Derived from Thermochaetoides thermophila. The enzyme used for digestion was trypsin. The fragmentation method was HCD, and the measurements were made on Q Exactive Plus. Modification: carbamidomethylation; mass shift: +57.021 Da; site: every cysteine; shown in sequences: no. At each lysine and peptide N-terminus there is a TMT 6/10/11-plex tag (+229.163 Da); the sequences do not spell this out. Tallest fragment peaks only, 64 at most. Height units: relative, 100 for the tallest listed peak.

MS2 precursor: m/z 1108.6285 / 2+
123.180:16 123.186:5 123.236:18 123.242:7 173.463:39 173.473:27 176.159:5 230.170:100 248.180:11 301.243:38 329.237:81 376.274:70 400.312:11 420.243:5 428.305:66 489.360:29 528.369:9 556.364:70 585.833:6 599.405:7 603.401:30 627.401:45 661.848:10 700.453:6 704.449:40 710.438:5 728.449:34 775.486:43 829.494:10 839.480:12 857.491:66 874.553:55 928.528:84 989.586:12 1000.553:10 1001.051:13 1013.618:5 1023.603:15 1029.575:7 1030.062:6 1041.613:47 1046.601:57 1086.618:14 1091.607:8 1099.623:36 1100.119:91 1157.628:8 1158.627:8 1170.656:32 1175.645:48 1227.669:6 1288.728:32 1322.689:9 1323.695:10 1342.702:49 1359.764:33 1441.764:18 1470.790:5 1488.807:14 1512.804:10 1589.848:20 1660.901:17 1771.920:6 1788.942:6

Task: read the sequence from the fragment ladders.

Taking the precursor at m/z 1108.6285 with its charge of 2+, we get a neutral mass of 2215.242 Da.

In the y series, reading runs from the C-terminus and begins at water plus a proton (19.018):
y1 376.274: +357.256 = K(+229.16)
y2 489.360: +113.086 = L/I
y3 603.401: +114.041 = N
y4 704.449: +101.048 = T
y5 775.486: +71.037 = A
y6 874.553: +99.067 = V
y7 989.586: +115.033 = D
y8 1046.601: +57.015 = G
y9 1175.645: +129.044 = E
y10 1288.728: +113.083 = L/I
y11 1359.764: +71.036 = A
y12 1488.807: +129.043 = E
y13 1589.848: +101.041 = T
y14 1660.901: +71.053 = A
y15 1788.942: +128.041 = Q
Delta (MH+ - last y): 427.31 = maybe V + V, after taking off the terminal +229.16

The b ions, taken from the N-terminus, build up from a proton (1.007):
b1 329.237: +328.230 = V with the terminal +229.16
b2 428.305: +99.068 = V
b3 556.364: +128.059 = Q
b4 627.401: +71.037 = A
b5 728.449: +101.048 = T
b6 857.491: +129.042 = E
b7 928.528: +71.037 = A
b8 1041.613: +113.085 = L/I
b9 1170.656: +129.043 = E
b10 1227.669: +57.013 = G
b11 1342.702: +115.033 = D
b12 1441.764: +99.062 = V
b13 1512.804: +71.040 = A

The sequence assigned to this spectrum is VVQATEAIEGDVATNLK, and its computed mass is 2215.247 Da. The mass differences alone cannot distinguish L from I.

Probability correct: 0.99
Assignments:
376.274,y1
489.360,y2
603.401,y3
704.449,y4
775.486,y5
874.553,y6
989.586,y7
1046.601,y8
1175.645,y9
1288.728,y10
1359.764,y11
1488.807,y12
1589.848,y13
1660.901,y14
1788.942,y15
329.237,b1
428.305,b2
556.364,b3
627.401,b4
728.449,b5
857.491,b6
928.528,b7
1041.613,b8
1170.656,b9
1227.669,b10
1342.702,b11
1441.764,b12
1512.804,b13
1029.575,y8-NH3
1157.628,y9-H2O
1158.627,y9-NH3
1470.790,y12-H2O
1771.920,y15-NH3
710.438,b5-H2O
839.480,b6-H2O
1023.603,b8-H2O
301.243,a1
400.312,a2
528.369,a3
599.405,a4
700.453,a5
829.494,a6
1013.618,a8
1099.623,p-H2O^2
1100.119,p-NH3^2
230.170,tag ion